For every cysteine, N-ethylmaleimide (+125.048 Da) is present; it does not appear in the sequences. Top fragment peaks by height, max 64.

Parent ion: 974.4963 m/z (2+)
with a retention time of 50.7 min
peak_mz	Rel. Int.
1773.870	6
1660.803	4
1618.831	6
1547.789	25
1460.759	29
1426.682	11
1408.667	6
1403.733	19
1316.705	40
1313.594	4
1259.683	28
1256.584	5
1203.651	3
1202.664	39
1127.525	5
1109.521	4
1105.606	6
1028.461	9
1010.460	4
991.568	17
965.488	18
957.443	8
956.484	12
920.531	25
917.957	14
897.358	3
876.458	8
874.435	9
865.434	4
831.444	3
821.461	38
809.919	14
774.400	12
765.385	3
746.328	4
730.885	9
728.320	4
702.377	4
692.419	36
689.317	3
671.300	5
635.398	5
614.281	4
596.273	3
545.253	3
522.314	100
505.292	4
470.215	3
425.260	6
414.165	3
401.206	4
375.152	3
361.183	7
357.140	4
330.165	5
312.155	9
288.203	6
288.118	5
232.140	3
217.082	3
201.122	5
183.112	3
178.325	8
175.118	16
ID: ISEASGSGGPNAVEGLPHLR (99%)
PTMs: none
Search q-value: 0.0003
Labelled peaks:
175.118 y1
288.203 y2
425.260 y3
522.314 y4
635.398 y5
692.419 y6
821.461 y7
920.531 y8
991.568 y9
1105.606 y10
1202.664 y11
1259.683 y12
1316.705 y13
1403.733 y14
702.377 y14++
1460.759 y15
730.885 y15++
1547.789 y16
774.400 y16++
1618.831 y17
809.919 y17++
874.435 y18++
917.957 y19++
201.122 b2
330.165 b3
401.206 b4
545.253 b6
689.317 b8
746.328 b9
1028.461 b12
1127.525 b13
1256.584 b14
1313.594 b15
1426.682 b16
1660.803 b18
1773.870 b19
505.292 y4-NH3
765.385 y16-H2O++
865.434 y18-H2O++
183.112 b2-H2O
312.155 b3-H2O
614.281 b7-H2O
671.300 b8-H2O
728.320 b9-H2O
1010.460 b12-H2O
1109.521 b13-H2O
1408.667 b16-H2O
965.488 parent-H2O++
217.082 internal SE
288.118 internal SEA
375.152 internal SEAS

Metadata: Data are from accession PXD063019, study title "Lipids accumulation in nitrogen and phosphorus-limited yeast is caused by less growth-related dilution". The study covers Yarrowia lipolytica and Rhodotorula toruloides. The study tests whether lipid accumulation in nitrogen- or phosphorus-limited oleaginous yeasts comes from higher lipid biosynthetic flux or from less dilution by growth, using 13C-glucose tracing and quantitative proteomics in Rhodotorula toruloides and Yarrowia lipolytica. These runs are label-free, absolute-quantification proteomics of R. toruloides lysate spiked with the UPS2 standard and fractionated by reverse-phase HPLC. Sample conditions: strain: IFO0880; material: cells; method: label-free data-dependent acquisition, Orbitrap Fusion Lumos. Cleavage enzyme: trypsin. Fragmentation method: HCD.